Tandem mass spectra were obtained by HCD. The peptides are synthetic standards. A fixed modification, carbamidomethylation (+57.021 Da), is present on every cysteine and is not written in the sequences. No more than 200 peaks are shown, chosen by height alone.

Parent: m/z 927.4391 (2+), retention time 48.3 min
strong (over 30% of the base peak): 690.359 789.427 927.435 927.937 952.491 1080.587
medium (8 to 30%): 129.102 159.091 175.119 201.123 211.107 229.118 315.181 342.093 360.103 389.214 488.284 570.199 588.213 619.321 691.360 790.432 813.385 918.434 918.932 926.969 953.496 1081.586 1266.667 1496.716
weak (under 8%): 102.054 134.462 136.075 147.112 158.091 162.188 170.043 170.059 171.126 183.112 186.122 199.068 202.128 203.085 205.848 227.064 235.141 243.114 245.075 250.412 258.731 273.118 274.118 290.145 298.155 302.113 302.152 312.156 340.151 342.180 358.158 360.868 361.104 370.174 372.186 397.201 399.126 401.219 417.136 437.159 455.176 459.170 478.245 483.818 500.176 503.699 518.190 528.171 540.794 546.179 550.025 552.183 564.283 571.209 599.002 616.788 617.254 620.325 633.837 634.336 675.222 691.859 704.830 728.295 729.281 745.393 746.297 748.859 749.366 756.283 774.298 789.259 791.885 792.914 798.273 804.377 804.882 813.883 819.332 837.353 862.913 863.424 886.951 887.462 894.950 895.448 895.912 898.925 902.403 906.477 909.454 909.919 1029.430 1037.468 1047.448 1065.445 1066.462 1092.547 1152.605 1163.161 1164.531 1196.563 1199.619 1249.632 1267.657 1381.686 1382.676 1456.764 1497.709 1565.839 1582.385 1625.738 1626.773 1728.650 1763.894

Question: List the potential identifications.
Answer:
- EVEDDWKYVAMVVDR, near certain

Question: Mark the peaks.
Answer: 102.054 -> a1+, 136.075 -> imm. Y, 158.091 -> y1-NH3+, 159.091 -> imm. W, 175.119 -> y1+, 201.123 -> a2+, 202.128 -> a2+ isotope, 203.085 -> int(AM), 211.107 -> b2-H2O+, 227.064 -> int(ED-H2O), 229.118 -> b2+, 245.075 -> int(ED), 273.118 -> y2-NH3+, 274.118 -> int(DW-CO), 290.145 -> y2+, 302.113 -> int(DW), 302.152 -> int(VAM), 315.181 -> int(WK), 340.151 -> b3-H2O+, 342.093 -> int(EDD-H2O), 358.158 -> b3+, 360.103 -> int(EDD), 361.104 -> int(EDD) isotope, 372.186 -> y3-NH3+, 389.214 -> y3+, 401.219 -> int(VAMV), 455.176 -> b4-H2O+, 459.170 -> int(VEDD), 478.245 -> int(WKY), 488.284 -> y4+, 540.794 -> y9++, 546.179 -> int(EDDW), 570.199 -> b5-H2O+, 588.213 -> b5+, 619.321 -> y5+, 620.325 -> y5+ isotope, 633.837 -> y10++, 634.336 -> y10++ isotope, 690.359 -> y6+, 691.360 -> y6+ isotope, 746.297 -> a6+, 748.859 -> y12++, 749.366 -> y12++ isotope, 756.283 -> b6-H2O+, 774.298 -> b6+, 789.427 -> y7+, 790.432 -> y7+ isotope, 804.377 -> y13-H2O++, 804.882 -> y13-H2O++ isotope, 813.385 -> y13++, 813.883 -> y13++ isotope, 862.913 -> y14++, 918.434 -> precursor-H2O++, 918.932 -> precursor-H2O++ isotope, 927.435 -> precursor++, 927.937 -> precursor++ isotope, 952.491 -> y8+, 953.496 -> y8+ isotope, 1047.448 -> b8-H2O+, 1065.445 -> b8+, 1080.587 -> y9+, 1081.586 -> y9+ isotope, 1164.531 -> b9+, 1249.632 -> y10-NH3+, 1266.667 -> y10+, 1381.686 -> y11+, 1496.716 -> y12+, 1497.709 -> y12+ isotope, 1625.738 -> y13+